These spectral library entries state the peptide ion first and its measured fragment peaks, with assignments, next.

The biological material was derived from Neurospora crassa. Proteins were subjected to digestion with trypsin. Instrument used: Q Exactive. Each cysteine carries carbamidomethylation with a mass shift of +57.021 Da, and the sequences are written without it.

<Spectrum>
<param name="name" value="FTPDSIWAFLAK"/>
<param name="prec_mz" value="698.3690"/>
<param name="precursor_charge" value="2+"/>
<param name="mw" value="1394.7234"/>
<Mz>102.056 104.054 110.072 120.081 129.103 130.066 130.087 136.076 143.118 147.113 157.134 159.092 171.113 175.120 176.108 184.074 185.092 185.166 186.090 197.129 200.140 201.123 213.088 217.134 218.151 221.129 226.120 228.135 229.119 233.166 235.144 242.151 245.129 249.124 261.160 263.139 282.110 300.119 311.172 314.146 331.236 358.212 365.220 382.208 385.208 395.194 405.194 410.199 427.233 478.305 495.294 549.340 651.347 670.317 735.420 744.466 750.419 857.548 863.502 910.480 935.537 970.622 1050.569 1147.604</Mz>
<abundance>8 8 11 100 29 6 12 32 11 26 7 12 17 11 45 53 14 6 10 9 7 10 23 20 23 38 8 9 8 6 16 10 24 14 6 9 9 16 6 6 8 7 7 10 6 7 7 6 7 12 6 10 9 6 21 8 12 11 8 7 11 6 12 7</abundance>
<annotation>"" "" "" "F immonium" "y1-H2O" "" "y1-NH3" "" "" "y1" "" "W immonium" "" "" "" "" "" "" "" "" "y2-H2O" "y2-NH3" "" "" "y2" "a2" "" "" "" "" "" "" "" "b2" "" "" "int(PDS-H2O)" "int(PDS)" "" "" "y3" "" "" "" "" "" "int(WAF)" "" "" "y4" "" "y5" "" "int(PDSIWA)" "y6" "" "" "" "" "" "y8" "" "y9" "y10"</annotation>
</Spectrum>
Estimated probability: 99%

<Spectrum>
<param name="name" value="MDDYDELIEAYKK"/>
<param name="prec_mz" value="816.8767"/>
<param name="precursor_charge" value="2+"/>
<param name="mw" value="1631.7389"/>
<Mz>104.054 110.072 120.081 129.067 129.103 130.087 136.076 141.103 147.113 155.119 174.059 175.088 175.119 183.114 183.150 189.070 200.140 201.070 201.088 215.140 219.080 228.135 231.062 243.133 245.077 247.076 251.103 257.198 258.110 260.108 270.146 275.208 279.098 292.166 314.176 356.220 358.160 362.103 375.204 389.150 394.124 399.189 408.140 432.224 438.276 443.200 476.270 497.173 498.255 509.312 521.226 638.353 644.364 650.279 751.442 812.452 860.415 864.521 913.491 932.496 993.552 1101.580 1108.586 1143.518</Mz>
<abundance>86 13 39 12 100 17 65 9 34 9 19 10 11 13 9 16 67 28 13 13 28 34 9 18 22 47 37 11 16 20 9 33 22 30 18 9 23 84 24 11 14 17 11 11 19 10 10 9 10 31 10 37 55 11 23 46 28 23 9 9 14 18 25 10</abundance>
<annotation>"M immonium" "" "" "" "y1-H2O" "y1-NH3" "Y immonium" "" "y1" "" "" "" "" "" "" "" "" "" "" "" "a2" "" "" "" "" "b2" "" "y2-H2O" "" "" "" "y2" "" "" "" "int(ELI)" "int(DEL)" "b3" "" "" "int(DDY)" "" "int(YDE)" "" "y3" "" "" "" "" "y4" "int(YDEL)" "y5" "" "" "y6" "" "" "y7" "" "" "y8" "" "y9" ""</annotation>
</Spectrum>
Estimated probability: 99%